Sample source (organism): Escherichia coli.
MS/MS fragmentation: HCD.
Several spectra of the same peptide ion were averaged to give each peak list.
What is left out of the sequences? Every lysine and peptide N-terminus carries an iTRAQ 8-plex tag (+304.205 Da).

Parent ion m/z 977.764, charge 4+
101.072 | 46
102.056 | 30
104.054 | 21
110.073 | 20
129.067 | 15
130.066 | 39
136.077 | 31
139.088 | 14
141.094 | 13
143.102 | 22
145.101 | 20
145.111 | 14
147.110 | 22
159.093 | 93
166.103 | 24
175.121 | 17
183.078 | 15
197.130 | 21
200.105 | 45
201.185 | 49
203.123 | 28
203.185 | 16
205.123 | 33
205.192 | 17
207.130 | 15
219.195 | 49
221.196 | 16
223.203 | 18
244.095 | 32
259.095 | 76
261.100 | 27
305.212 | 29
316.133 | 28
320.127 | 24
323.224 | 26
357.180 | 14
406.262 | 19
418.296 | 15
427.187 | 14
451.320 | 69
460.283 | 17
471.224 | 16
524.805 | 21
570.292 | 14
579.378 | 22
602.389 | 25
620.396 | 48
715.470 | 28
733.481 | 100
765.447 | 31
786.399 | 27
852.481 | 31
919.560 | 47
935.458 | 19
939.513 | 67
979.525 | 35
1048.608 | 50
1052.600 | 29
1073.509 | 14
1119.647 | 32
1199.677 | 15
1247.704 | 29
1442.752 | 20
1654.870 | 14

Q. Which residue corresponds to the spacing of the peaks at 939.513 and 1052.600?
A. The observed gap, 113.087, agrees with the residue mass of leucine or isoleucine (L/I), 113.084.

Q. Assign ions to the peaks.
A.
y1+ +K	451.320
y2+ +Q	579.378
y4+ +GE	765.447
y5+ +S	852.481
y6+ +S	939.513
y7+ +I	1052.600
y8+ +F	1199.677
y10+ +DQ	1442.752
b1+ +T	406.262
b3+ +LT	620.396
b4+ +I	733.481
b5+ +W	919.560
b6+ +E	1048.608
b7+ +A	1119.647
b8+ +Q	1247.704
b3-H2O+	602.389
b4-H2O+	715.470
internal-GA	129.067
internal-AQ	200.105
internal-DQ	244.095
internal-WE	316.133
internal-FGD	320.127
internal-IDQ	357.180
immonium Q	101.072
immonium E	102.056
immonium W	159.093
tag ion	305.212

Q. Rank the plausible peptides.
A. TLTIWEAQFGDFANGAQVVIDQFISSGEQK (almost certain)

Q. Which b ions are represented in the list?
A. b1, b3, b4, b5, b6, b7 and b8.